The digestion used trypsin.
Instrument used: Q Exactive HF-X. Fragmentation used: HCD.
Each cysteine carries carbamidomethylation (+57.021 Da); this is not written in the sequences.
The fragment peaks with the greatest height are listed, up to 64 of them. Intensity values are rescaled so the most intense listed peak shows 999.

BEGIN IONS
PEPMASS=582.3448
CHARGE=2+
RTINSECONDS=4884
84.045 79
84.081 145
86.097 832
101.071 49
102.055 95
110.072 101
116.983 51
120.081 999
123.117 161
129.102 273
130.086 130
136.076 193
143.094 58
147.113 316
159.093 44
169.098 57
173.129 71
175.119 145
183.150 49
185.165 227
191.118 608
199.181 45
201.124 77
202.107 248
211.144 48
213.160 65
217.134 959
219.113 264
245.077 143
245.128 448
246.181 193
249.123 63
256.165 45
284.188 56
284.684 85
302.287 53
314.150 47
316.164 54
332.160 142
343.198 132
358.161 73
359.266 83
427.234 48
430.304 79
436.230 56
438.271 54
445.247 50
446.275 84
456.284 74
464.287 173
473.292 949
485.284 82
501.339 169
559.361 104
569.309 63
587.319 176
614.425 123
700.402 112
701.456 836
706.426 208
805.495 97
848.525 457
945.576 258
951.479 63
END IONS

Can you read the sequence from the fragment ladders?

The precursor m/z of 582.3448 at charge 2+ translates to a neutral mass of 1162.675 Da.

y series, reading in from the C-terminus, initial value water plus a proton (19.018):
y1 147.113: +128.095 = K
y2 246.181: +99.068 = V
y3 359.266: +113.085 = L/I
y4 430.304: +71.038 = A
y5 501.339: +71.035 = A
y6 614.425: +113.086 = L/I
y7 701.456: +87.031 = S
y8 848.525: +147.069 = F
y9 945.576: +97.051 = P
Remaining mass between the last y ion and MH+: 218.11 = possibly A + F

The b ions, taken from the N-terminus, build up from a proton (1.007):
b2 219.113: +218.106 = possibly A + F
b3 316.164: +97.051 = P

That gives [218.106]PFSLAALVK; these steps do not settle the rest. L is written for L/I.

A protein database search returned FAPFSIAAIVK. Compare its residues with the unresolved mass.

218.106: FA, 218.106 by calculation
The peptide's calculated mass is 1162.675 Da.

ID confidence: confident, 99%
Fragment matches:
* 147.11 = y1
* 246.18 = y2
* 359.27 = y3
* 430.30 = y4
* 501.34 = y5
* 614.43 = y6
* 701.46 = y7
* 848.53 = y8
* 945.58 = y9
* 473.29 = y9^2
* 219.11 = b2
* 316.16 = b3
* 129.10 = y1-18
* 130.09 = y1-17
* 464.29 = y9-18^2
* 191.12 = a2
* 169.10 = AP internal
* 173.13 = SI-28 internal
* 185.17 = IV-28 internal
* 201.12 = SI internal
* 213.16 = IV internal
* 217.13 = PF-28 internal
* 245.13 = PF internal
* 256.17 = IAA internal
* 314.15 = PFS-18 internal
* 332.16 = PFS internal
* 343.20 = SIAA internal
* 445.25 = PFSI internal
* 587.32 = PFSIAA internal
* 84.08 = imm(K-17)
* 86.10 = imm(L/I)
* 120.08 = imm(F)